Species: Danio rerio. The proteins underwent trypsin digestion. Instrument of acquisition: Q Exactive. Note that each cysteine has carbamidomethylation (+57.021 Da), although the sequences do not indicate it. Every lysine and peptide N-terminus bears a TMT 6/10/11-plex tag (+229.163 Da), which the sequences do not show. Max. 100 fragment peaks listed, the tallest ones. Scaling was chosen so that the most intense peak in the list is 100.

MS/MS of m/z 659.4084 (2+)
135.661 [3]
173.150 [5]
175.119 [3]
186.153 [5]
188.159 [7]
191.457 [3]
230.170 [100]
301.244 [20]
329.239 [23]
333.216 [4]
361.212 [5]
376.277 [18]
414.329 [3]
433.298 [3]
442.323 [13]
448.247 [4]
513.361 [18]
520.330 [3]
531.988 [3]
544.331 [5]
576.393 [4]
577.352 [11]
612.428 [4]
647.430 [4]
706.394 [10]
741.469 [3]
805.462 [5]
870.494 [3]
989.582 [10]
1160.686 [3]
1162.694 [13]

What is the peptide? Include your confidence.
VLAVEGSGK - 99%

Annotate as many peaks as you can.
- whole tag, 230.170
- a1, 301.244
- b1, 329.239
- y1, 376.277
- a2, 414.329
- y2, 433.298
- b2, 442.323
- b3, 513.361
- y3, 520.330
- y4, 577.352
- b4, 612.428
- y5, 706.394
- b5, 741.469
- y6, 805.462
- y8, 989.582

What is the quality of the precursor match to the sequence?
m/z calculated: 659.4107. Resulting error: -3.6 ppm.

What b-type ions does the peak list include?
b1, b2, b3, b4 and b5.

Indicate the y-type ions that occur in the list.
y1, y2, y3, y4, y5, y6 and y8.

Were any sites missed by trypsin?
There are none.